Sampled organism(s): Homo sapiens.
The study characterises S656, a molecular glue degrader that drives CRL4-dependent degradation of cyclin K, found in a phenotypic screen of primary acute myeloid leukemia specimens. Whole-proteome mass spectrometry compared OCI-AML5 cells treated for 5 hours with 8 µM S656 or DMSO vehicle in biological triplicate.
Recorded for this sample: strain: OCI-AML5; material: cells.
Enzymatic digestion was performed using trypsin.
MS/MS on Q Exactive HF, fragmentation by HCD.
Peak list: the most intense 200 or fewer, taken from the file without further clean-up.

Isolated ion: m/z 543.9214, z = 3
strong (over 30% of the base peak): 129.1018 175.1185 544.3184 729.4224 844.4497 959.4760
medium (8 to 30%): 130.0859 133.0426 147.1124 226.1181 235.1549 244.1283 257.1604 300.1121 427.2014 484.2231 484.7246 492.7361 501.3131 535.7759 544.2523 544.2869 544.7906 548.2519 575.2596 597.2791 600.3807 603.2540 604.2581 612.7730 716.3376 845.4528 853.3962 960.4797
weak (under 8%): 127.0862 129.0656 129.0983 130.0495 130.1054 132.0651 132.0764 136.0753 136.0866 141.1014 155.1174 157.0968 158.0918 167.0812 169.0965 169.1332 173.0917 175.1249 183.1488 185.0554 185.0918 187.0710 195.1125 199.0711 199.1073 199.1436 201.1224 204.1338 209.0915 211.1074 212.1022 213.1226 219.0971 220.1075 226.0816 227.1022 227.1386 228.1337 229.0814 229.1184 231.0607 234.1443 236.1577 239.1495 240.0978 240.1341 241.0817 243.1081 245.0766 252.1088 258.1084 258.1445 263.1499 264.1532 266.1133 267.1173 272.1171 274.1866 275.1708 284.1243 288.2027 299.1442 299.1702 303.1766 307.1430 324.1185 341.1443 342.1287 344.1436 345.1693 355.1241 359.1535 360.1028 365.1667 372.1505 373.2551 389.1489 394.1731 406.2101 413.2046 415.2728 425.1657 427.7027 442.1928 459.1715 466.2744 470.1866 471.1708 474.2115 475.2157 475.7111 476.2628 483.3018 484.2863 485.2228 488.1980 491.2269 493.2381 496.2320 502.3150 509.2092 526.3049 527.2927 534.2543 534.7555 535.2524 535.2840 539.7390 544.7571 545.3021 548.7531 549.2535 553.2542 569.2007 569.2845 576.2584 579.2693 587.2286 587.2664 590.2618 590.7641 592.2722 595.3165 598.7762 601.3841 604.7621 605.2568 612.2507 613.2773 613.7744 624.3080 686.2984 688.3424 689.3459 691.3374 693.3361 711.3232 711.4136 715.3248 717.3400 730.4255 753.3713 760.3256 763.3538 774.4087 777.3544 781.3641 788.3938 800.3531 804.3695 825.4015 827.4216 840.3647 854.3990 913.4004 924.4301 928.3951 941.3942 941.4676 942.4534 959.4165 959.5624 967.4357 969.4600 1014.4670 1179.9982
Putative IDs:
- (cam)-RMEELHNQEMQK, probability 0.50
- RM(cam)EELHNQEMQK, probability 0.20
- anything else, probability 0.30
The peaks do not settle the modification site.
Neutral mass: 1628.742 Da
Identified fragments (best match): y(1)-H2O at 129.10, y(1)-NH3 at 130.09, y(1)-H2O isotope at 130.11, y(1) at 147.11, y(2)-H2O at 257.16, y(2)-NH3 at 258.14, y(2) at 275.17, b(2) at 345.17, y(3) at 406.21, b(6)^2 at 427.20, b(6)^2 isotope at 427.70, b(3) at 474.21, b(3) isotope at 475.22, b(7)-NH3^2 at 475.71, b(7)^2 at 484.22, b(7)^2 isotope at 484.72, b(7)^2 2nd isotope at 485.22, b(8)-NH3^2 at 539.74, b(8)^2 at 548.25, b(8)^2 isotope at 548.75, b(8)^2 2nd isotope at 549.25, a(4) at 575.26, a(4) isotope at 576.26, b(4) at 603.25, b(4) isotope at 604.26, b(4) 2nd isotope at 605.26, b(9)^2 at 612.77, b(9)^2 isotope at 613.28, b(9)^2 2nd isotope at 613.77, a(5) at 688.34, a(5) isotope at 689.35, b(5) at 716.34, b(5) isotope at 717.34, y(6)-NH3 at 760.33, y(6) at 777.35, a(6) at 825.40, b(6) at 853.40, b(6) isotope at 854.40, b(7) at 967.44